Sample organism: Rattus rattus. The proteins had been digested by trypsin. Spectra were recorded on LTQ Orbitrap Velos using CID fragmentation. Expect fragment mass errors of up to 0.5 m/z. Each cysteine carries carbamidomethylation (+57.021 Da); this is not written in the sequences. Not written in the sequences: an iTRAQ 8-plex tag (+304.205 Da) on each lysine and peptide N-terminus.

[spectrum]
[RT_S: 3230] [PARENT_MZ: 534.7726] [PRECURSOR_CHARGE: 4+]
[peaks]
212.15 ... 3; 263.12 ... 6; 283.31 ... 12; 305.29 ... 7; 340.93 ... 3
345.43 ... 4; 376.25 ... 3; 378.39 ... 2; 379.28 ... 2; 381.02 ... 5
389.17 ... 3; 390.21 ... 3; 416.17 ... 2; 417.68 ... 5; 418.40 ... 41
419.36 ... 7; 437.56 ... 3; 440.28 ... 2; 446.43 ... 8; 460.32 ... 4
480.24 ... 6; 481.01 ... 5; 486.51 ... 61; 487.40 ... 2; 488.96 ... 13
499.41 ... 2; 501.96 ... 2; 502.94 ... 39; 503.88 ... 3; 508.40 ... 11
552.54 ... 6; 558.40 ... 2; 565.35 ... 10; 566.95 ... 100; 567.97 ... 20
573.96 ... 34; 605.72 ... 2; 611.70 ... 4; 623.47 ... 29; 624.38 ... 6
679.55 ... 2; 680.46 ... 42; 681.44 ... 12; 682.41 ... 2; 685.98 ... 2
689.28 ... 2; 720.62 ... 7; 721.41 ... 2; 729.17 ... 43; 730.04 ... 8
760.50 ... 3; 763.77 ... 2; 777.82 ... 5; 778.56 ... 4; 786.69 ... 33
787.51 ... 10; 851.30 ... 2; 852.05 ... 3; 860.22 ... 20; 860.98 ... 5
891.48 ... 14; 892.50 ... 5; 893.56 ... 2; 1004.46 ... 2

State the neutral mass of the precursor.
It is 2135.061 Da, since (m/z − 1.00728) × 4 gives that value.

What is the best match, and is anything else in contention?
IM[+15.9949]DPNIVGSEHYDVAR (confidence 99%)

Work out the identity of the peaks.
566.95,y_10^2
486.51,y_13^3
729.17,y_13^2
680.46,b_3 or y_12^2
418.40,b_1
502.94,b_6^2
573.96,y_15^3
786.69,y_14^2
623.47,y_5 or y_11^2
860.22,y_15^2
891.48,b_5
488.96,y_8^2
283.31,b_2^2
508.40,y_9-H2O^2
565.35,b_2
419.36,b_1+i
892.50,b_5+i
460.32,y_4
760.50,y_6

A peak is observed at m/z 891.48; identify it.
The ion b_5 gives the peak at m/z 891.48; it corresponds to the first 5 residues (IMDPN), charge 1+.